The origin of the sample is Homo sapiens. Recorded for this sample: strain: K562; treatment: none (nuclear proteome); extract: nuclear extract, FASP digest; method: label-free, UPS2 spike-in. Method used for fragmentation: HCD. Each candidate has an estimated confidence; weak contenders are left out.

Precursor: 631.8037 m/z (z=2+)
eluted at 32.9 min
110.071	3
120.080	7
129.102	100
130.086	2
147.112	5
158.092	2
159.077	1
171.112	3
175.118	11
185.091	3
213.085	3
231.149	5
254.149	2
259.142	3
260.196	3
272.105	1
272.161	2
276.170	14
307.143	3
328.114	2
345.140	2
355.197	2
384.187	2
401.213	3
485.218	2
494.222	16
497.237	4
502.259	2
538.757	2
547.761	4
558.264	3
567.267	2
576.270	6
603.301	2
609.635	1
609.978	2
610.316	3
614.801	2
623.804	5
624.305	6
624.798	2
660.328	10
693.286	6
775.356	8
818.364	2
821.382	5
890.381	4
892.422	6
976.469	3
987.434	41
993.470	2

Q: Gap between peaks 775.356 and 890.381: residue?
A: With a residue mass of 115.027, aspartate (D) matches the gap of 115.025.

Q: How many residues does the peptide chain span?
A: It has 11 residues.

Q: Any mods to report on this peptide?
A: No.

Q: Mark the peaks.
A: imm. F 120.080, y1-NH3 158.092, y1 175.118, b2-NH3 259.142, b2 276.170, int(PDD) 328.114, y3-NH3 384.187, y3 401.213, y9-H2O 2+ 485.218, y9 2+ 494.222, y4 502.259, y10 2+ 558.264, y6 660.328, y7 775.356, y8 890.381, y9 987.434

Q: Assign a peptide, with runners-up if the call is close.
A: FKPDDGTTPER
Posterior probability: 0.99

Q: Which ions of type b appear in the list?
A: b2.

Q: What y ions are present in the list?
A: y1, y3, y4, y6, y7, y8, y9 and y10.

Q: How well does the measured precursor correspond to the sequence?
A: The deviation from the calculated m/z of 631.8042 is -0.8 ppm.

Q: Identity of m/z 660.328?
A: For m/z 660.328, the assignment is y6: the last 6 residues (GTTPER), charge 1+.